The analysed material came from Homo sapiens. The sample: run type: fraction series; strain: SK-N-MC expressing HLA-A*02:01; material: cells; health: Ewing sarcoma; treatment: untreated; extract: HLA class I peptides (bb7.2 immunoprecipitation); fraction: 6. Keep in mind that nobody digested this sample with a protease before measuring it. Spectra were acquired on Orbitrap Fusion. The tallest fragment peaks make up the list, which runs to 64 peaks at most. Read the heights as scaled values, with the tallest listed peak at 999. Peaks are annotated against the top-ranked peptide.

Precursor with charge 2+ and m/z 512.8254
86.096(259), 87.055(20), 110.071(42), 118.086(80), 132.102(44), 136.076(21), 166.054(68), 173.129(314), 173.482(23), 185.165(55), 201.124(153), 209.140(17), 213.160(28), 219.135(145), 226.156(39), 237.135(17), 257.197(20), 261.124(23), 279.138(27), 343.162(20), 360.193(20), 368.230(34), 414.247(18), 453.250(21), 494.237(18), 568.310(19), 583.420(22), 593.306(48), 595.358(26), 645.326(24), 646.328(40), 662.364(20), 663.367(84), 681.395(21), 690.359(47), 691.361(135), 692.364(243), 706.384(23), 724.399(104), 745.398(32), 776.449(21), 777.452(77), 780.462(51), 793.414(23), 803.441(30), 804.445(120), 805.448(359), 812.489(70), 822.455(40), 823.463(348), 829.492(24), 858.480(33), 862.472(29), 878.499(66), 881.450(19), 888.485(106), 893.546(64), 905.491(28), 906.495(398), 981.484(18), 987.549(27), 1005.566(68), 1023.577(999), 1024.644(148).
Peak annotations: 86.096: immonium L/I | 1024.644: precursor | 812.489: y7 | 893.546: b8 | 185.165: a2 | 780.462: b7 | 132.102: y1 | 213.160: b2 | 583.420: y5 | 87.055: immonium N
Potential peptides:
1) VLDNIPKLL [possible]
Looks chimeric with: SLVENIHVL (2+, m/z 512.30): 201.124: b2 | 368.230: y3 | 595.358: y5 | 724.399: y6 | 823.463: y7